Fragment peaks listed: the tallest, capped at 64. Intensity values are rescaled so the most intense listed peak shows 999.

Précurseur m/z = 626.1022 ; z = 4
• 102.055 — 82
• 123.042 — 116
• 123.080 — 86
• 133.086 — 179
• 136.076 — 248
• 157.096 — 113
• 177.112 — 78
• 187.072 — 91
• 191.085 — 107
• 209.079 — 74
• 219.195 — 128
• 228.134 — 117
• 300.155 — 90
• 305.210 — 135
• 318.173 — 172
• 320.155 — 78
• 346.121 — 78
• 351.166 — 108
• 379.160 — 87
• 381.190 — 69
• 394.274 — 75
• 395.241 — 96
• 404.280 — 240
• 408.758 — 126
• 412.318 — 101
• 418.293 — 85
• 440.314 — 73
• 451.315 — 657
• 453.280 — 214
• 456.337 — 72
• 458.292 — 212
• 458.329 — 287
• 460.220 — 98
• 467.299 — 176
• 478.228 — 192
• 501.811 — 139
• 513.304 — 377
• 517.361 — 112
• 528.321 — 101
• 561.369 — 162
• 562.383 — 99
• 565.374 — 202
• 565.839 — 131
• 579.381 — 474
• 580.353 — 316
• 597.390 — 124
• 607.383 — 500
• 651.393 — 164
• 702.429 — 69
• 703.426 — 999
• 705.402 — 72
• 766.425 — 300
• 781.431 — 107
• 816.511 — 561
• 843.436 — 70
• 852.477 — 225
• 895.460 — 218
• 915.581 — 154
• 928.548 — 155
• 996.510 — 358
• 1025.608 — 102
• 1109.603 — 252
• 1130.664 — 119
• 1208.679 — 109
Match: (+304.21)-VLADIVSAGYVLTEDAEK(+304.21) (almost certain, 99%)
Formula: C98[13C]14H185N25[15N]2O36
Intensity explained: 46%
Observed mass: 2500.380 Da
Residues whose order the peaks leave open: A3-D4, S7-G9
Explained peaks: [(102.055, "imm E"), (136.076, "imm Y"), (187.072, "internal-AD"), (300.155, "internal-LAD"), (305.210, "tag ion"), (346.121, "internal-TED"), (379.160, "internal-SAGY"), (404.280, "b(1)"), (451.315, "y(1)"), (517.361, "b(2)"), (580.353, "y(2)"), (651.393, "y(3)"), (703.426, "b(4)"), (766.425, "y(4)"), (816.511, "b(5)"), (843.436, "y(13) 2+"), (895.460, "y(5)"), (915.581, "b(6)"), (996.510, "y(6)"), (1109.603, "y(7)"), (1130.664, "b(9)"), (1208.679, "y(8)")]

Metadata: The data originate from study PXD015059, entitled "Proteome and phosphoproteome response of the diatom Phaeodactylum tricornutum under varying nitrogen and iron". Origin (species): Phaeodactylum tricornutum. The sample: material: cells. The digesting enzyme was trypsin. Tandem mass spectra were obtained on LTQ Orbitrap Velos.